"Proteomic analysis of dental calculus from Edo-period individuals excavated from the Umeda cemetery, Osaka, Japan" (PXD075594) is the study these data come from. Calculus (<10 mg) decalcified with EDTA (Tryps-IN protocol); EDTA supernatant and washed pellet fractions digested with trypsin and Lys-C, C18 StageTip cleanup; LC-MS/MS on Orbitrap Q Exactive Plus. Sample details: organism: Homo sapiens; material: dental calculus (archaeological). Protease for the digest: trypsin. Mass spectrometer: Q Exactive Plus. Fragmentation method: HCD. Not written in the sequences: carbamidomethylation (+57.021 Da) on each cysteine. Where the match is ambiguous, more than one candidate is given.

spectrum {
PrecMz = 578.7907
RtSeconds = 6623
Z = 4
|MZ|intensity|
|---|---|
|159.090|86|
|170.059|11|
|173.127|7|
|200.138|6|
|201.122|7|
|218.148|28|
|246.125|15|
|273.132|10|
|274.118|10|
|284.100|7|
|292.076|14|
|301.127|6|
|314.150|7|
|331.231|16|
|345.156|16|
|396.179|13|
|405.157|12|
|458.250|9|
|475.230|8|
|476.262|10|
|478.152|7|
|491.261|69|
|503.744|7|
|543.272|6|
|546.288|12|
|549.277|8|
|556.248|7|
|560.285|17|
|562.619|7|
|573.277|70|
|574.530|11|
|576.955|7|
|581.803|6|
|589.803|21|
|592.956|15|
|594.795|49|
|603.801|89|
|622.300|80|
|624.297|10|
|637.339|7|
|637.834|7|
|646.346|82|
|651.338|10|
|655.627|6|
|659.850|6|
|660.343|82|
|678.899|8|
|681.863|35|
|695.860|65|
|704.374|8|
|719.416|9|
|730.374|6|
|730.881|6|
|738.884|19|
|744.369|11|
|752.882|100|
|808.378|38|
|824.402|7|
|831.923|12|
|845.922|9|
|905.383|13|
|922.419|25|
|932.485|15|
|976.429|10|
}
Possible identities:
1. RLGMDGYRGISLANWMCLAK [99%]
Modified residues: only the fixed ones; Matched intensity: 73%; Precursor neutral mass: 2311.134 Da; Order not shown by the fragments: R1-M4, G6-R8, A19-K20
Peak labels: 159.090 imm(W), 200.138 y2-H2O, 201.122 y2-NH3, 218.148 y2, 246.125 int(CL-CO), 273.132 int(NW-CO), 274.118 int(CL), 292.076 int(MC), 301.127 int(NW), 331.231 y3, 345.156 int(CLA), 396.179 y6-NH3^2, 405.157 int(MCL), 458.250 b4, 475.230 b8^2, 478.152 int(WMC), 491.261 y4, 503.744 b9^2, 556.248 b5-NH3, 560.285 b10^2, 573.277 b5, 574.530 parent-NH3^4, 594.795 b11-H2O^2, 603.801 b11^2, 622.300 y5, 651.338 b12-H2O^2, 660.343 b12^2, 695.860 b13^2, 744.369 b14-NH3^2, 752.882 b14^2, 808.378 y6, 845.922 b15^2, 922.419 y7, 976.429 y8-NH3